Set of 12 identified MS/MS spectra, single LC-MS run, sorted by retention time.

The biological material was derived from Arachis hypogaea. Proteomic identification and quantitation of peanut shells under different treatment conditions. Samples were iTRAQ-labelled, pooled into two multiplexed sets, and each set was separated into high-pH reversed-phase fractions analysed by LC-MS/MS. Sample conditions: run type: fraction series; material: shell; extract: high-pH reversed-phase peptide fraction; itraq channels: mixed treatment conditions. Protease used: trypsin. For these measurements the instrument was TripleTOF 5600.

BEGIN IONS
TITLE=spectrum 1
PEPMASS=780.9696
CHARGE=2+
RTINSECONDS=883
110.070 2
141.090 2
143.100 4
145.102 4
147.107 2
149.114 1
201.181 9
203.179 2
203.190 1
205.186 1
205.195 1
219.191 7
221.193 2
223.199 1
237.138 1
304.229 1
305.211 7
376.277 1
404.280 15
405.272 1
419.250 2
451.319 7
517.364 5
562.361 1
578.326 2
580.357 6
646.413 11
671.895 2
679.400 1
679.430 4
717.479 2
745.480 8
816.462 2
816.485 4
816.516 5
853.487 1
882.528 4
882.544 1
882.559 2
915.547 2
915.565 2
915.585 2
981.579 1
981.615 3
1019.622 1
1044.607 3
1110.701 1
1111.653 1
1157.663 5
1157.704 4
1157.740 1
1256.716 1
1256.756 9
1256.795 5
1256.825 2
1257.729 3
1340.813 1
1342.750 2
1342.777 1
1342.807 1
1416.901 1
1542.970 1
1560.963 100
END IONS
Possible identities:
* [iTRAQ8plex]-VLEVHVEK[iTRAQ8plex] (confident)
PTMs: an iTRAQ 8-plex tag on the N-terminus and an iTRAQ 8-plex tag on K8
Observed mass: 1559.925 Da
Identified fragments: 110.070 (imm(H)), 305.211 (intact tag), 404.280 (b1), 451.319 (y1), 517.364 (b2), 562.361 (y2-H2O), 580.357 (y2), 646.413 (b3), 679.430 (y3), 717.479 (a4), 745.480 (b4), 816.485 (y4), 882.528 (b5), 915.565 (y5), 981.615 (b6), 1044.607 (y6), 1157.663 (y7), 1560.963 (precursor)

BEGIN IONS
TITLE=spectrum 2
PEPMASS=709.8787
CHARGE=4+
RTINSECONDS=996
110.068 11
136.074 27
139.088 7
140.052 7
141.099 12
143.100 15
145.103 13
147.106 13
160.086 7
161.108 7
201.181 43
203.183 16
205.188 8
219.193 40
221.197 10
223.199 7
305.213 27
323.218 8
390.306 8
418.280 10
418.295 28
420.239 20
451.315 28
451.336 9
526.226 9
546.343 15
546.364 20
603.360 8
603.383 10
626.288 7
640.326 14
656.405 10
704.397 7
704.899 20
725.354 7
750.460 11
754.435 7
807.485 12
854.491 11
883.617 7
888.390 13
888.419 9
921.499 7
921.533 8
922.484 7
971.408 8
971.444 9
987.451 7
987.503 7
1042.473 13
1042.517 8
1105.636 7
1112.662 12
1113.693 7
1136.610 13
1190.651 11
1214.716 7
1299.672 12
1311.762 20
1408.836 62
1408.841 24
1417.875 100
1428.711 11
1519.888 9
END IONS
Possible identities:
* [iTRAQ8plex]-IQGFGNTNYEPPSEDK[iTRAQ8plex]K[iTRAQ8plex] (confident)
PTMs: an iTRAQ 8-plex tag on the N-terminus, an iTRAQ 8-plex tag on K16 and an iTRAQ 8-plex tag on K17
Observed mass: 2835.486 Da
Identified fragments: 136.074 (imm(Y)), 305.213 (intact tag), 390.306 (a1), 418.295 (b1), 451.315 (y1), 546.364 (b2), 603.383 (b3), 883.617 (y2), 921.499 (b6), 1136.610 (b8), 1214.716 (y5), 1299.672 (b9), 1311.762 (y6), 1408.836 (y7), 1428.711 (b10)

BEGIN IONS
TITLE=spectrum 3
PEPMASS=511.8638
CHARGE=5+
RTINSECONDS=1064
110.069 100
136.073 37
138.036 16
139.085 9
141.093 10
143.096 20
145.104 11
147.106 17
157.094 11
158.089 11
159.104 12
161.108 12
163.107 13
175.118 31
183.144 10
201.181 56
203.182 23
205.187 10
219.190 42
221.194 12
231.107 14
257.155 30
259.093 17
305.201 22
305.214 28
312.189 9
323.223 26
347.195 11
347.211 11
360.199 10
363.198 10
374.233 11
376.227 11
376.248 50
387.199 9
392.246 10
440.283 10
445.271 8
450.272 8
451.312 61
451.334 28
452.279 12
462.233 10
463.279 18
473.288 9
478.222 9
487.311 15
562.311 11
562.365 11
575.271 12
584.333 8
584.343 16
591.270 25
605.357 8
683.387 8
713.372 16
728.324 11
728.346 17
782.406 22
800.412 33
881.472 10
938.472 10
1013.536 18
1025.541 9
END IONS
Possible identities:
* [iTRAQ8plex]-AHAESVNLQFESPLHEDTAR (confident)
PTMs: an iTRAQ 8-plex tag on the N-terminus
Observed mass: 2554.283 Da
Identified fragments: 110.069 (imm(H)), 158.089 (y1-NH3), 175.118 (y1), 257.155 (b2^2+), 305.214 (intact tag), 376.248 (b1), 462.233 (y4), 584.343 (b3), 591.270 (y5), 713.372 (b4), 728.324 (y6), 782.406 (b5-H2O), 800.412 (b5), 881.472 (b6-H2O), 938.472 (y8), 1013.536 (b7)

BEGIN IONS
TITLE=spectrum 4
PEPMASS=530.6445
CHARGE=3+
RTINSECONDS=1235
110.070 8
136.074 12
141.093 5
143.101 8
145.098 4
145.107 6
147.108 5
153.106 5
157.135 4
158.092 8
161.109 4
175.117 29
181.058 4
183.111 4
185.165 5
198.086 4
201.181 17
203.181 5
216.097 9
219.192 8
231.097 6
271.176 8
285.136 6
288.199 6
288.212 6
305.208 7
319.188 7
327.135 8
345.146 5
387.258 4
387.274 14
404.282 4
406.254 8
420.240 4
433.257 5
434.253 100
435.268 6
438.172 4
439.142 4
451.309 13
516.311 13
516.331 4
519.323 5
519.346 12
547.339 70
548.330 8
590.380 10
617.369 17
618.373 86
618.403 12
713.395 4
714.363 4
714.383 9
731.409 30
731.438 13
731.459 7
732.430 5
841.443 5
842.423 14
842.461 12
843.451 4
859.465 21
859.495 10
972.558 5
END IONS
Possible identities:
* [iTRAQ8plex]-ELAIQNTEVLR (confident)
PTMs: an iTRAQ 8-plex tag on the N-terminus
Observed mass: 1588.912 Da
Identified fragments: 158.092 (y1-NH3), 175.117 (y1), 198.086 (internal-NT-H2O), 216.097 (internal-NT), 231.097 (internal-TE), 271.176 (y2-NH3), 288.199 (y2), 387.274 (y3), 406.254 (a1), 434.253 (b1), 516.311 (y4), 519.346 (a2), 547.339 (b2), 590.380 (a3), 617.369 (y5), 618.373 (b3), 713.395 (y6-H2O), 714.383 (y6-NH3), 731.409 (y6), 731.459 (b4), 841.443 (y7-H2O), 842.423 (y7-NH3), 859.465 (y7), 972.558 (y8)

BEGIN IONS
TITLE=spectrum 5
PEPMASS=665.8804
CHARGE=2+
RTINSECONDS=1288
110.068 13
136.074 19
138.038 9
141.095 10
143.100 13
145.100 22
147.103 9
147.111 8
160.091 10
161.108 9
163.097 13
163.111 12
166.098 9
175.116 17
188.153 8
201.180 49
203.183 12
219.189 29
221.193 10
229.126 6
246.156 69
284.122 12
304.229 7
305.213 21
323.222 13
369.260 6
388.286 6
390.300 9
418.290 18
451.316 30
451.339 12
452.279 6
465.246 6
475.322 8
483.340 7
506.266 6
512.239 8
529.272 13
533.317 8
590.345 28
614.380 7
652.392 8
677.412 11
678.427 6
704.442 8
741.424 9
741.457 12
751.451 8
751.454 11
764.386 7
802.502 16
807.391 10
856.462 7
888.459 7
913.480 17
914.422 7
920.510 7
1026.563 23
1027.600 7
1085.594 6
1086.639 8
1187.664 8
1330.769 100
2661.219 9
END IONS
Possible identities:
* [iTRAQ8plex]-LGDIVPADAR (confident)
PTMs: an iTRAQ 8-plex tag on the N-terminus
Observed mass: 1329.746 Da
Identified fragments: 175.116 (y1), 229.126 (y2-NH3), 246.156 (y2), 284.122 (internal-PAD), 305.213 (intact tag), 390.300 (a1), 418.290 (b1), 475.322 (b2), 512.239 (y5-NH3), 529.272 (y5), 590.345 (b3), 741.424 (y7), 802.502 (b5), 856.462 (y8), 913.480 (y9), 1085.594 (b8), 1330.769 (precursor)

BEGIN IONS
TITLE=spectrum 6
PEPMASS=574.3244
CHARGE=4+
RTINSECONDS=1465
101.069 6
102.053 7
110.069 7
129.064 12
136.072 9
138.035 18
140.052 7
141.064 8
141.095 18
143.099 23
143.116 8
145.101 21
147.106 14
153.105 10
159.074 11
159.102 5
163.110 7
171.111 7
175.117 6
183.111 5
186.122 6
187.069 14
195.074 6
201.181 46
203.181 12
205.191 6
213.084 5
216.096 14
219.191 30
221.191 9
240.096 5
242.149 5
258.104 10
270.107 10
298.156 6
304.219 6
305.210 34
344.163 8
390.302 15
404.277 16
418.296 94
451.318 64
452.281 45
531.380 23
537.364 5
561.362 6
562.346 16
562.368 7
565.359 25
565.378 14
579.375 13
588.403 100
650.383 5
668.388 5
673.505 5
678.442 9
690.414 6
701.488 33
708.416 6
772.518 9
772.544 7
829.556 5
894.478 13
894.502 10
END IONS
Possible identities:
* [iTRAQ8plex]-LIGLAGETNVQGEEQK[iTRAQ8plex] (fairly confident)
* [iTRAQ8plex]-LLGLAGETNVQGEEQK[iTRAQ8plex] (doubtful)
The sequence fits with Ile and with Leu.
PTMs: an iTRAQ 8-plex tag on the N-terminus and an iTRAQ 8-plex tag on K16
Observed mass: 2293.268 Da
Identified fragments for the first candidate: 102.053 (imm(E)), 242.149 (internal-GLA), 305.210 (intact tag), 390.302 (a1), 418.296 (b1), 451.318 (y1), 531.380 (b2), 561.362 (y2-H2O), 562.346 (y2-NH3), 579.375 (y2), 588.403 (b3), 690.414 (y3-H2O), 701.488 (b4), 708.416 (y3), 772.518 (b5), 829.556 (b6), 894.478 (y5)

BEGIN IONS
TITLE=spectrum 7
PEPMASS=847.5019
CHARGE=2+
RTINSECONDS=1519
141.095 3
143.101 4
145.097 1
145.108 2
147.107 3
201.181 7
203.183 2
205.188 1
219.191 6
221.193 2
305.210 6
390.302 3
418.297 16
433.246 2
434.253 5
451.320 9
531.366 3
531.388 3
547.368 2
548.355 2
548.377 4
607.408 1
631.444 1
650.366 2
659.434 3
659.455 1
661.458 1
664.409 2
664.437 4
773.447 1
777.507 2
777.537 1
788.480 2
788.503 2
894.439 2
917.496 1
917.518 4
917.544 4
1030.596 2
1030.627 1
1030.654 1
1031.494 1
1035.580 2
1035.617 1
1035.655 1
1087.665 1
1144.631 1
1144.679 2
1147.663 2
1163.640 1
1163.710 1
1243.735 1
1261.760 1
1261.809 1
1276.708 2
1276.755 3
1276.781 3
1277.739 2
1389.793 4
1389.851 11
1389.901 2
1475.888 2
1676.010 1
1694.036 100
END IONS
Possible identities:
* [iTRAQ8plex]-ILQEEIGGVK[iTRAQ8plex] (confident)
PTMs: an iTRAQ 8-plex tag on the N-terminus and an iTRAQ 8-plex tag on K10
Protein's organism: Arachis hypogaea
Observed mass: 1692.989 Da
Identified fragments: 305.210 (intact tag), 390.302 (a1), 418.297 (b1), 451.320 (y1), 531.388 (b2), 607.408 (y3), 631.444 (a3), 659.434 (b3), 664.437 (y4), 777.507 (y5), 788.480 (b4), 917.518 (b5), 1030.596 (b6), 1035.617 (y7), 1144.631 (b8), 1163.640 (y8), 1243.735 (b9), 1276.755 (y9), 1694.036 (precursor)

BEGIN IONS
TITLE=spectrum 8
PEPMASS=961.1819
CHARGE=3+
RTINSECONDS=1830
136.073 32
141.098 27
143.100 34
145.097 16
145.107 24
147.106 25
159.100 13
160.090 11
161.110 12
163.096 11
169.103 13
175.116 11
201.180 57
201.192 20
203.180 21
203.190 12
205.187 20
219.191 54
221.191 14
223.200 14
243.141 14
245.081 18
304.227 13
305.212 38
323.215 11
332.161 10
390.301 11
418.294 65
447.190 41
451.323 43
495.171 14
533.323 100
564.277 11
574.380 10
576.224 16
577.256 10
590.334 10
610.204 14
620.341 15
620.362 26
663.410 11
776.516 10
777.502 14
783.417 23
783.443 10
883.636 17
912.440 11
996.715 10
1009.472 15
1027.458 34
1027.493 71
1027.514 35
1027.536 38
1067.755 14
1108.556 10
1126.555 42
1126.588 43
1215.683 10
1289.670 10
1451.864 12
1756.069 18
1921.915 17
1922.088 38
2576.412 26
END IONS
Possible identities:
* [iTRAQ8plex]-IDSYEDVPAYDELALK[iTRAQ8plex]K[iTRAQ8plex] (confident)
PTMs: an iTRAQ 8-plex tag on the N-terminus, an iTRAQ 8-plex tag on K16 and an iTRAQ 8-plex tag on K17
Protein's organism: Arachis hypogaea
Observed mass: 2880.524 Da
Identified fragments: 136.073 (imm(Y)), 390.301 (a1), 418.294 (b1), 447.190 (internal-PAYD), 451.323 (y1), 533.323 (b2), 620.362 (b3), 783.417 (b4), 883.636 (y2), 996.715 (y3), 1009.472 (b6-H2O), 1027.493 (b6), 1067.755 (y4), 1108.556 (b7-H2O), 1126.555 (b7), 1756.069 (y10)

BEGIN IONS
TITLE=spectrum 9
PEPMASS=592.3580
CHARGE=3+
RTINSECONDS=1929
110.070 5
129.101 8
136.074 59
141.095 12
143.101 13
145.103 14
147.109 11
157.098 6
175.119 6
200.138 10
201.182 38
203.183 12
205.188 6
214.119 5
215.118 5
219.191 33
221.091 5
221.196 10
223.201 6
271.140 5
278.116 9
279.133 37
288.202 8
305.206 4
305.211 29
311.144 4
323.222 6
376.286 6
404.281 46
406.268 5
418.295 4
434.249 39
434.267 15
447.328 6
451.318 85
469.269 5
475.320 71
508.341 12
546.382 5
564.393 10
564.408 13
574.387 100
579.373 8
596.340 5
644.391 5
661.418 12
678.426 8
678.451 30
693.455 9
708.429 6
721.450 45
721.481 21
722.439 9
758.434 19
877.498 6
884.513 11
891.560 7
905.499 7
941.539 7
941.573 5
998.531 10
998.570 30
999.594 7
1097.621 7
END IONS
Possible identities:
* [iTRAQ8plex]-VAVFYGGVNIK[iTRAQ8plex] (confident)
PTMs: an iTRAQ 8-plex tag on the N-terminus and an iTRAQ 8-plex tag on K11
Observed mass: 1774.052 Da
Identified fragments: 129.101 (internal-GV-CO), 136.074 (imm(Y)), 157.098 (internal-GV), 214.119 (internal-VN), 221.091 (internal-YG), 271.140 (internal-GVN), 278.116 (internal-YGG), 305.211 (intact tag), 376.286 (a1), 404.281 (b1), 447.328 (a2), 451.318 (y1), 475.320 (b2), 546.382 (a3), 564.408 (y2), 574.387 (b3), 661.418 (y3-NH3), 678.451 (y3), 721.450 (b4), 884.513 (b5), 891.560 (y6), 941.539 (b6), 998.570 (b7), 1097.621 (b8)

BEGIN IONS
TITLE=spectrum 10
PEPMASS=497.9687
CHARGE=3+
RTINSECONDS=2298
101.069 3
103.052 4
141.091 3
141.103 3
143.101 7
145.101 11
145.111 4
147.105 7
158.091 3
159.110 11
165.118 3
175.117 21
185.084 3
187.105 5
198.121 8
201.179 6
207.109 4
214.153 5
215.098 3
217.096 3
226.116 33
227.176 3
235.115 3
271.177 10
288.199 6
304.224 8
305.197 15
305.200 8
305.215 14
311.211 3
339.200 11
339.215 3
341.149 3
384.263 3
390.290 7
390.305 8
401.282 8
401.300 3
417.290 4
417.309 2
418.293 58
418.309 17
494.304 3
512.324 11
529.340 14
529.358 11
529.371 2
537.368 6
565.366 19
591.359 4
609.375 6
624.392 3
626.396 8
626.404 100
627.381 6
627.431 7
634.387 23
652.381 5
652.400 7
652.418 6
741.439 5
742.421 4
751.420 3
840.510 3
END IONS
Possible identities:
* [iTRAQ8plex]-IFSVDPQILR (confident)
PTMs: an iTRAQ 8-plex tag on the N-terminus
Protein's organism: Arachis hypogaea
Observed mass: 1490.884 Da
Identified fragments: 101.069 (imm(Q)), 158.091 (y1-NH3), 175.117 (y1), 271.177 (y2-NH3), 288.199 (y2), 339.200 (internal-PQI), 384.263 (y3-NH3), 390.305 (a1), 401.282 (y3), 418.293 (b1), 512.324 (y4-NH3), 529.340 (y4), 537.368 (a2), 565.366 (b2), 609.375 (y5-NH3), 624.392 (a3), 626.396 (y5), 634.387 (b3-H2O), 652.400 (b3), 741.439 (y6), 840.510 (y7)

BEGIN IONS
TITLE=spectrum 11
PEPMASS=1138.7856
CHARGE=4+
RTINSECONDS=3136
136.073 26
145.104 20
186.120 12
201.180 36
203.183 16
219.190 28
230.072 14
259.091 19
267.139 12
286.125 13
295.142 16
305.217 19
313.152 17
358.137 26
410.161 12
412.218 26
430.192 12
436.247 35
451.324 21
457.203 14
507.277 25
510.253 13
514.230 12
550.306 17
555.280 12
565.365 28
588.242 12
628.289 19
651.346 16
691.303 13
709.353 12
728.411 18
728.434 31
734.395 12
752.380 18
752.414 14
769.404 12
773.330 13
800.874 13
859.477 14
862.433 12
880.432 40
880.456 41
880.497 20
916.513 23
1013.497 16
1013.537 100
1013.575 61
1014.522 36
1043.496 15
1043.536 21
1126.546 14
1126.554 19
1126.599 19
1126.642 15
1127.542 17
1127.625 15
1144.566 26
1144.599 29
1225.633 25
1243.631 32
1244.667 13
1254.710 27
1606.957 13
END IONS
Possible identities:
* [iTRAQ8plex]-MGGTTQYTVNNQMVNATLMNIADNPTNVQLPGMYNK[iTRAQ8plex] (fairly confident)
PTMs: an iTRAQ 8-plex tag on the N-terminus and an iTRAQ 8-plex tag on K36
Observed mass: 4551.113 Da
Identified fragments: 286.125 (internal-PGM), 295.142 (internal-NPT-H2O), 305.217 (intact tag), 313.152 (internal-NPT), 412.218 (internal-PTNV), 436.247 (b1), 451.324 (y1), 507.277 (y6^2+), 550.306 (b3), 565.365 (y2), 651.346 (b4), 728.434 (y3), 734.395 (y10^2+), 752.380 (b5), 859.477 (y4), 862.433 (b6-H2O), 880.456 (b6), 1013.537 (y6), 1043.496 (b7), 1126.554 (b8-H2O), 1126.642 (y7), 1127.542 (b8-NH3), 1144.566 (b8), 1225.633 (b9-H2O), 1243.631 (b9), 1254.710 (y8)

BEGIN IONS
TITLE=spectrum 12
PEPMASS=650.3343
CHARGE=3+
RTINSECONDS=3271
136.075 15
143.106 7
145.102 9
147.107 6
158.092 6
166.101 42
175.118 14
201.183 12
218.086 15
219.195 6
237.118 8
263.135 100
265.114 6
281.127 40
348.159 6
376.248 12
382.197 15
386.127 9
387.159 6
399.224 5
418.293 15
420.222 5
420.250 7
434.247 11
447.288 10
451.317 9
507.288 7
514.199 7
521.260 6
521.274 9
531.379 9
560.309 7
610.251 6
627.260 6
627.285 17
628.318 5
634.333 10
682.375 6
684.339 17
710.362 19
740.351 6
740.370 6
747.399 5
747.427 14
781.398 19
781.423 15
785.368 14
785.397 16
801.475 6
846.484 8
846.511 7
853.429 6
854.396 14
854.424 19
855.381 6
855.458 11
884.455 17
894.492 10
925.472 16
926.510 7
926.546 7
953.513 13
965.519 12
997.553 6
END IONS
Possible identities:
* [iTRAQ8plex]-EFEALAMAAGFQGFR (fairly confident)
PTMs: an iTRAQ 8-plex tag on the N-terminus
Protein's organism: Arachis hypogaea
Observed mass: 1947.981 Da
Identified fragments: 158.092 (y1-NH3), 175.118 (y1), 682.375 (a3), 710.362 (b3), 781.398 (b4), 853.429 (y8), 965.519 (b6)